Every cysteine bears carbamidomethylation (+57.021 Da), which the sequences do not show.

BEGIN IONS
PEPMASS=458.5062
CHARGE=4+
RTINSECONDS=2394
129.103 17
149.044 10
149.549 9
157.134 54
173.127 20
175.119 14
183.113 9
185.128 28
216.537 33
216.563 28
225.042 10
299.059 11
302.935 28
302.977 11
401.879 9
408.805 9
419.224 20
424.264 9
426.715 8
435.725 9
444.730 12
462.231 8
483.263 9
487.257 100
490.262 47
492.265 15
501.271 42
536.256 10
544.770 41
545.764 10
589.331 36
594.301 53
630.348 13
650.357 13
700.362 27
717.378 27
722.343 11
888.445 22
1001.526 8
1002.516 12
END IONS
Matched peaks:
y1-H2O	129.10
y4	419.22
b9-H2O²⁺	435.73
b9²⁺	444.73
y5	490.26
b10-H2O²⁺	492.27
b10²⁺	501.27
y6	589.33
y7-NH3	700.36
y7	717.38
b9	888.45
b10	1001.53
Assignment: RKPSSSTSGLIQVASNAK [very likely]
PTMs: none
Chemical formula: C76H135N25O27
Mass error: -0.1 ppm
Matched intensity: 33%
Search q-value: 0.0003

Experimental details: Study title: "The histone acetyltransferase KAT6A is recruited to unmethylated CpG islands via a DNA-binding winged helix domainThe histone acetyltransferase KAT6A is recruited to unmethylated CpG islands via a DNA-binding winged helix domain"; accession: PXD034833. Sample from Homo sapiens. Experimental condition: strain: HEK293; material: cells; extract: FLAG immunoprecipitation. Peptides were produced with trypsin as the protease. MS/MS on Q Exactive HF, fragmentation by HCD.